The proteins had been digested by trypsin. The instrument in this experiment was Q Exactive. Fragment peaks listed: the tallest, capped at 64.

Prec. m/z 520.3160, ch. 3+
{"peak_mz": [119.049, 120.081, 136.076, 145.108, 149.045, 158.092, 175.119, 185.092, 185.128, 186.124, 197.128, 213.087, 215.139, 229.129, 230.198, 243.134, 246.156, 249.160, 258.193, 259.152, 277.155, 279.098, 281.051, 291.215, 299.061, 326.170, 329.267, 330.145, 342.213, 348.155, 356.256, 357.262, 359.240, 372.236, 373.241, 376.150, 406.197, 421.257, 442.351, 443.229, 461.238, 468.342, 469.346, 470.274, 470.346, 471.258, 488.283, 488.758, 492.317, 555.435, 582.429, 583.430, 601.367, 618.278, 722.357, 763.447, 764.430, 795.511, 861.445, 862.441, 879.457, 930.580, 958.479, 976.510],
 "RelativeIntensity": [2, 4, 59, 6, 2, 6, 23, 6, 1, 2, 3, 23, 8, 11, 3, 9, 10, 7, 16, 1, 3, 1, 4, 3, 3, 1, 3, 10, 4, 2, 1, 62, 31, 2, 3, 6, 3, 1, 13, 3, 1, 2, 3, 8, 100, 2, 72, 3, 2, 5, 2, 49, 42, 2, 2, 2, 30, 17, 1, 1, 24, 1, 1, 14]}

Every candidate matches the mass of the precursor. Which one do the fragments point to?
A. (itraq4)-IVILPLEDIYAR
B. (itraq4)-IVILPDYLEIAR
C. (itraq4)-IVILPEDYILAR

(B)
Match counts for b and y ions: 9 for A, 14 for B and 10 for C.

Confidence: firm
Labelled peaks: 175.119 [y1+], 246.156 [y2+], 359.240 [y3+], 488.283 [y4+], 601.367 [y5+], 764.430 [y6+], 879.457 [y7+], 976.510 [y8+], 488.758 [y8++], 258.193 [b1+], 357.262 [b2+], 470.346 [b3+], 583.430 [b4+], 795.511 [b6+], 158.092 [y1-NH3+], 229.129 [y2-NH3+], 342.213 [y3-NH3+], 470.274 [y4-H2O+], 471.258 [y4-NH3+], 861.445 [y7-H2O+], 230.198 [a1+], 329.267 [a2+], 442.351 [a3+], 555.435 [a4+], 185.092 [int(PD-CO)], 185.128 [int(IA)], 213.087 [int(PD)], 215.139 [int(LE-CO)], 243.134 [int(LE)], 249.160 [int(YL-CO)], 277.155 [int(YL)], 279.098 [int(DY)], 326.170 [int(LPD)], 376.150 [int(PDY)], 406.197 [int(YLE)], 618.278 [int(PDYLE)], 136.076 [Imm-Y], 145.108 [cleaved tag], 862.441 [y7-H2O+ isotope]